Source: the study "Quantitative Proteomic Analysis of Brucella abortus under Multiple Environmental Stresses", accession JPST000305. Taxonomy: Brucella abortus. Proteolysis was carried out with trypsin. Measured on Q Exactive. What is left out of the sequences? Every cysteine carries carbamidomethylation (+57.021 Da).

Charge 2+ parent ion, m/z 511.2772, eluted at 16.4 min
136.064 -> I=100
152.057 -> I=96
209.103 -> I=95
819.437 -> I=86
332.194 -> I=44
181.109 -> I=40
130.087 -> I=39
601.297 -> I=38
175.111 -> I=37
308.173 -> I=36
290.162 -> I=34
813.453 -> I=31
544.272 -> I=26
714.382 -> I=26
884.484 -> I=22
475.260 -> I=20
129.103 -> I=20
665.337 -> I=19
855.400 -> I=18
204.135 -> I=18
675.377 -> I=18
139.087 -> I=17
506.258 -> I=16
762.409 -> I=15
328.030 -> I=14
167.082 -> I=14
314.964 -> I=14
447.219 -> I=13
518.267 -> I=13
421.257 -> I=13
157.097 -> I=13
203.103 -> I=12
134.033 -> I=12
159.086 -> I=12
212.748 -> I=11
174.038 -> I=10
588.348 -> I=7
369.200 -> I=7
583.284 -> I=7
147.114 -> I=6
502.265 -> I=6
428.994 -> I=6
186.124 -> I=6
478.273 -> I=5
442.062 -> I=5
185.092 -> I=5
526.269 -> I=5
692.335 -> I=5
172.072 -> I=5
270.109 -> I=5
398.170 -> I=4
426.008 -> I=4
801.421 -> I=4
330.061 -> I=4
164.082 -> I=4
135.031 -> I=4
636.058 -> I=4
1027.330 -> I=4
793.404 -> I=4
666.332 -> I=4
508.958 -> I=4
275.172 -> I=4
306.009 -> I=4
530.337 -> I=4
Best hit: HAVIGPN(deam)GAGK
Estimated confidence: confident
Molecular formula: C44H72N14O14
Cleavages seen: 10 of 10
Protein match: Branched-chain amino acid ABC transporter, ATP-binding protein (BruAb2_0027, Q57A55)
Residues: 34-44
Residues the ladder does not order: none
Explained peaks:
136.064 -> I=100 "unassigned"
152.057 -> I=96 "unassigned"
209.103 -> I=95 "b2"
819.437 -> I=86 "unassigned"
332.194 -> I=44 "y4"
181.109 -> I=40 "a2"
130.087 -> I=39 "y1-NH3"
601.297 -> I=38 "y7"
175.111 -> I=37 "unassigned"
308.173 -> I=36 "b3"
290.162 -> I=34 "b3-H2O"
813.453 -> I=31 "y9"
544.272 -> I=26 "y6"
714.382 -> I=26 "y8"
884.484 -> I=22 "y10"
475.260 -> I=20 "unassigned"
129.103 -> I=20 "y1-H2O"
665.337 -> I=19 "unassigned"
855.400 -> I=18 "unassigned"
204.135 -> I=18 "y2"
675.377 -> I=18 "unassigned"
139.087 -> I=17 "unassigned"
506.258 -> I=16 "unassigned"
762.409 -> I=15 "unassigned"
328.030 -> I=14 "unassigned"
167.082 -> I=14 "unassigned"
314.964 -> I=14 "unassigned"
447.219 -> I=13 "y5"
518.267 -> I=13 "unassigned"
421.257 -> I=13 "b4"
157.097 -> I=13 "unassigned"
203.103 -> I=12 "unassigned"
134.033 -> I=12 "unassigned"
159.086 -> I=12 "unassigned"
212.748 -> I=11 "unassigned"
174.038 -> I=10 "unassigned"
588.348 -> I=7 "unassigned"
369.200 -> I=7 "unassigned"
583.284 -> I=7 "unassigned"
147.114 -> I=6 "y1"
502.265 -> I=6 "precursor-H2O++"
428.994 -> I=6 "unassigned"
186.124 -> I=6 "y2-H2O"
478.273 -> I=5 "b5"
442.062 -> I=5 "unassigned"
185.092 -> I=5 "unassigned"
526.269 -> I=5 "unassigned"
692.335 -> I=5 "unassigned"
172.072 -> I=5 "unassigned"
270.109 -> I=5 "int GPN(deam)"
398.170 -> I=4 "int PN(deam)GAG"
426.008 -> I=4 "unassigned"
801.421 -> I=4 "unassigned"
330.061 -> I=4 "unassigned"
164.082 -> I=4 "unassigned"
135.031 -> I=4 "unassigned"
636.058 -> I=4 "unassigned"
1027.330 -> I=4 "unassigned"
793.404 -> I=4 "unassigned"
666.332 -> I=4 "unassigned"
508.958 -> I=4 "unassigned"
275.172 -> I=4 "y3"
306.009 -> I=4 "unassigned"
530.337 -> I=4 "unassigned"